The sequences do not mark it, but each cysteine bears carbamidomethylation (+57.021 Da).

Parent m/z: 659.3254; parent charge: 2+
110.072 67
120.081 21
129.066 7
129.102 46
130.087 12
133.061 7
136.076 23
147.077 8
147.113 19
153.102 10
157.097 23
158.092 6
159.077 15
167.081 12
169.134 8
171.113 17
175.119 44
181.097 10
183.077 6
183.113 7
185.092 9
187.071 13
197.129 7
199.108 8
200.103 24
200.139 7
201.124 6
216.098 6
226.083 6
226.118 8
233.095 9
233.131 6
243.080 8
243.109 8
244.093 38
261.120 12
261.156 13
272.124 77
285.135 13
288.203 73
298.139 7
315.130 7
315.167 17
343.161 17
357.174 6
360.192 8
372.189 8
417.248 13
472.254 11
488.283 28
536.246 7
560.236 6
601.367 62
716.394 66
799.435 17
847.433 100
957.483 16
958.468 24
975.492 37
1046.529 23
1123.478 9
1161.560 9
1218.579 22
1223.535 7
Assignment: VGDAQMDLAEIR
Estimated confidence: 99%
Mods: none
Molecular formula: C54H92N16O20S
Calculated mass: 1316.6395 Da
Neutral mass: 1316.636 Da
Marked peaks: y1 +R 175.12, y2 +I 288.20, y3 +E 417.25, y4 +A 488.28, y5 +L 601.37, y6 +D 716.39, y7 +M 847.43, y8 +Q 975.49, y9 +A 1046.53, y10 +D 1161.56, y11 +G 1218.58, b2 +VG 157.10, b3 +D 272.12, b4 +A 343.16, y1-17 158.09, y8-18 957.48, y8-17 958.47, a2 129.10, a4 315.17, int DA-28 159.08, int DA 187.07, int AQ 200.10, int GDA 244.09, int DAQ 315.13

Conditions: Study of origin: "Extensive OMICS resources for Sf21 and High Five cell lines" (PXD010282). Organisms in this study: Spodoptera frugiperda and Trichoplusia ni. The enzyme used for digestion was trypsin. These are deconvoluted peaks, so an ion of higher charge, the precursor included, can appear at its 1+ m/z.